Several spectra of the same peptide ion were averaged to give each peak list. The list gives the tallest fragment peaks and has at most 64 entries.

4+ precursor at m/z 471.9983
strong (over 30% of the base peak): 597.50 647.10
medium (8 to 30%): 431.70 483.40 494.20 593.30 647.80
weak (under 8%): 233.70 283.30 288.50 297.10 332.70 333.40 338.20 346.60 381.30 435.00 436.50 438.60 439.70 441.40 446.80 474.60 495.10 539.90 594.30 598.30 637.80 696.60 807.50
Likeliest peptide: DHQIVVDIPHGEAWLR - 0.99
Mods: none | Elemental formula: C85H129N25O24 | Backbone bonds with an ion: 5 of 15 | Protein match: NAD(P)H-flavin reductase (fre, P0AEN1) | Species: Escherichia coli
Identified fragments:
431.70	y11 3+
483.40	y8 2+
494.20	b4
495.10	b4 13C
539.90	y9 2+
593.30	b5
594.30	b5 13C
597.50	y10 2+
647.10	y11 2+
696.60	y12 2+
807.50	b7

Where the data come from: organism=Escherichia coli. Fragmentation mode: CID. Fragment masses are of low resolution, good to about 0.5 m/z.